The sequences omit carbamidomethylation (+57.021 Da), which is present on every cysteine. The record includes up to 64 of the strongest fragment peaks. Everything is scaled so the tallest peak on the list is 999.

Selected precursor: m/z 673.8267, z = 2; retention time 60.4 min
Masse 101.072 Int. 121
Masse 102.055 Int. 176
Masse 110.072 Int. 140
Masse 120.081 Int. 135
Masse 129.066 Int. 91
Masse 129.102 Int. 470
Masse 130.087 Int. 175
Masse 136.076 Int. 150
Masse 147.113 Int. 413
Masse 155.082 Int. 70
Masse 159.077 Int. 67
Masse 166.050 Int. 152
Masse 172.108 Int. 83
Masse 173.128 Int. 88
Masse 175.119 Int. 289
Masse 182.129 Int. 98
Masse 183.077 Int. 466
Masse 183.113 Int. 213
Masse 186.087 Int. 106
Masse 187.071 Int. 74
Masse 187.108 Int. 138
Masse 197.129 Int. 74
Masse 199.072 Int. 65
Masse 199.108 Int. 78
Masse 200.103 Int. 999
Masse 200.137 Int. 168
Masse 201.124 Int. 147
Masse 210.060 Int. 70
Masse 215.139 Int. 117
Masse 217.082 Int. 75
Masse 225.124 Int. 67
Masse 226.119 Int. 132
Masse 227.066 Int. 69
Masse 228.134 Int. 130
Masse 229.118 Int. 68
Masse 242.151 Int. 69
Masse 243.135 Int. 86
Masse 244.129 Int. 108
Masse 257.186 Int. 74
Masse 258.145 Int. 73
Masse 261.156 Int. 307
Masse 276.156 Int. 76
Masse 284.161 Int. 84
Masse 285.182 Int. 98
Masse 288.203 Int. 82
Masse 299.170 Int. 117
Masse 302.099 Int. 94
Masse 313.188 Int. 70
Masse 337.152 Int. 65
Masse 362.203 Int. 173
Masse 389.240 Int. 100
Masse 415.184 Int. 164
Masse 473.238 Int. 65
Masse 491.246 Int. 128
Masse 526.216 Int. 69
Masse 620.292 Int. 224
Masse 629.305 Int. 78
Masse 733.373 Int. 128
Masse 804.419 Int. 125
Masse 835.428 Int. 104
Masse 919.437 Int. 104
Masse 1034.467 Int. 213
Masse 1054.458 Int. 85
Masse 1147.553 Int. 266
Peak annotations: 147.113 -> y1 | 261.156 -> y2 | 362.203 -> y3 | 491.246 -> y4 | 620.292 -> y5 | 733.373 -> y6 | 804.419 -> y7 | 919.437 -> y8 | 1034.467 -> y9 | 1147.553 -> y10 | 200.103 -> b2 | 313.188 -> b3 | 129.102 -> y1-18 | 130.087 -> y1-17 | 244.129 -> y2-17 | 473.238 -> y4-18 | 629.305 -> y11-18^2 | 183.077 -> b2-17 | 526.216 -> b5-17 | 172.108 -> a2 | 159.077 -> int(DA-28) | 187.071 -> int(DA) | 201.124 -> int(LD-28) | 215.139 -> int(IE-28) | 225.124 -> int(IE-18) | 229.118 -> int(LD) | 242.151 -> int(QL) | 243.135 -> int(IE) | 302.099 -> int(DDA) | 415.184 -> int(LDDA) | 101.072 -> Imm-Q | 102.055 -> Imm-E
Call: AQLDDAIEETNK
Certainty: 99%
Formula: C55H91N15O24
Calculated monoisotopic mass: 1345.6361 Da
Mass error: +2.0 ppm
Matched intensity: 63%
Bonds covered: 10 of 11
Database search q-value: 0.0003
Protein match: Non-muscle myosin heavy chain II (nmy-2, Q22869)
Position in protein: 1128-1139
Organism: Caenorhabditis elegans
Measured neutral mass: 1345.639 Da

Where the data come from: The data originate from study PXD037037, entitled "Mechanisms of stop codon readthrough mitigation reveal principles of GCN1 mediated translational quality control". Species in the dataset: Caenorhabditis elegans and Homo sapiens. Protein cleavage by trypsin. Instrument = Q Exactive HF; fragmentation = HCD.